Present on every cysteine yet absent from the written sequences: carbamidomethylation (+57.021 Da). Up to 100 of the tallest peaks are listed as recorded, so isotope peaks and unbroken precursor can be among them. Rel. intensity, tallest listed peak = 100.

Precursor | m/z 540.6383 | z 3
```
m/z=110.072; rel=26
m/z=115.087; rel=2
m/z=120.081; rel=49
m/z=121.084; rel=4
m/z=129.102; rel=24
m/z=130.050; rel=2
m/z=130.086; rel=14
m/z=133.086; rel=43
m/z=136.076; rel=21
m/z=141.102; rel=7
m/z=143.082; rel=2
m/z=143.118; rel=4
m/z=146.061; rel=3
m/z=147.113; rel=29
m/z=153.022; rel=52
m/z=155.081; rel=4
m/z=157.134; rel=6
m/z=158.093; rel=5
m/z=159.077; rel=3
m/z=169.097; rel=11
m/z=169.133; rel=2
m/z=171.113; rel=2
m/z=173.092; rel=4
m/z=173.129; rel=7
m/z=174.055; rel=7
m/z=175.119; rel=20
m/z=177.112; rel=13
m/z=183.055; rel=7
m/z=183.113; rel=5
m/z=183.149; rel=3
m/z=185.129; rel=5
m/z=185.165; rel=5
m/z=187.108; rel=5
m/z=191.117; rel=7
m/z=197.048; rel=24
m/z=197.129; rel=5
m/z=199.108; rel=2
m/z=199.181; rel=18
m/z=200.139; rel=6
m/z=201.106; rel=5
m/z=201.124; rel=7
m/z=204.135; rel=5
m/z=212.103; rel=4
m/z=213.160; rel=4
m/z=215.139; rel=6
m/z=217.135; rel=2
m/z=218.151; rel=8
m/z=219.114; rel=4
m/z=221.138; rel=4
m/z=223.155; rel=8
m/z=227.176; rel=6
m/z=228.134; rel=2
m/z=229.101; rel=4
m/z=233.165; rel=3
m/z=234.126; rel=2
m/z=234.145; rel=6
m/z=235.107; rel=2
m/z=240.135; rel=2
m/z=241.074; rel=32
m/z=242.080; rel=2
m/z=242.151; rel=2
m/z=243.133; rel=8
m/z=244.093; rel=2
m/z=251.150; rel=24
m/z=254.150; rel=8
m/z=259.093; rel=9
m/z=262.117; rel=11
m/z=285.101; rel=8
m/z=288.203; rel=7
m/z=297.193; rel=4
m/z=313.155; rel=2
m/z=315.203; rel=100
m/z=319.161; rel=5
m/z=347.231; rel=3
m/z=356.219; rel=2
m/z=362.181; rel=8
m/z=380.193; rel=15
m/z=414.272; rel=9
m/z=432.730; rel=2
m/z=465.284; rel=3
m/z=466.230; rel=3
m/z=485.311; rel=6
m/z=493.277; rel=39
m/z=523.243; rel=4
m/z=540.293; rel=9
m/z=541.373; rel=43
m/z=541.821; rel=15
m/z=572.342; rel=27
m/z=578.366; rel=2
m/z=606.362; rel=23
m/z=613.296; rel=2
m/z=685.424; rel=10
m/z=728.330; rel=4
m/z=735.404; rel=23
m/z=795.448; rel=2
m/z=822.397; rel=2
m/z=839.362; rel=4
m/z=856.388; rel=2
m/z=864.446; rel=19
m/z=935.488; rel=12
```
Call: HLEIIEEALSAVPAK [99%]
Elemental formula: C73H122N18O23
Calculated mass: 1618.8930 Da
Matched intensity: 51%
Backbone bonds with an ion: 13 of 14
Protein: Uncharacterized protein LOC118268528 (LOC118268528, A0A9R0E8F9)
Protein's organism: Spodoptera frugiperda
Precursor neutral mass: 1618.893 Da
Order not fixed by the main ion series: H1-L2
Fragment ions:
y3 315.20
b4 493.28
y1 147.11
y6 572.34
imm. H 110.07
y1-H2O 129.10
b2 251.15
b5 606.36
b6 735.40
b7 864.45
II-CO internal 199.18
b3 380.19
y1-NH3 130.09
b8 935.49
PA internal 169.10
y7 685.42
EE internal 259.09
y4 414.27
y2 218.15
b3-H2O 362.18
a2 223.16
LE internal 243.13
PA-CO internal 141.10
y2-NH3 201.12
AL-CO internal 157.13
y2-H2O 200.14
LE-CO internal 215.14
y5 485.31
II internal 227.18
AL internal 185.13
VP internal 197.13
y3-H2O 297.19
AV-CO internal 143.12
SA internal 159.08
a4 465.28
VP-CO internal 169.13
a5 578.37
AV internal 171.11
LEI internal 356.22
b7^2+ 432.73

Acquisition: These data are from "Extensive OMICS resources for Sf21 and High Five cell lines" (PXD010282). Organisms in this study: Spodoptera frugiperda and Trichoplusia ni. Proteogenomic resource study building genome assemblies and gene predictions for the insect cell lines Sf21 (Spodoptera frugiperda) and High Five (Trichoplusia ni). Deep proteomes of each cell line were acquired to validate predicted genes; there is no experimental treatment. Experimental condition: strain: Sf21; material: cells; extract: tryptic peptides, high pH reversed-phase prefractionated; method: MaxQuant Andromeda peak list, HCD FTMS. Proteolytic enzyme: trypsin. Fragment m/z values are singly charged equivalents where a charge could be assigned, and as recorded otherwise.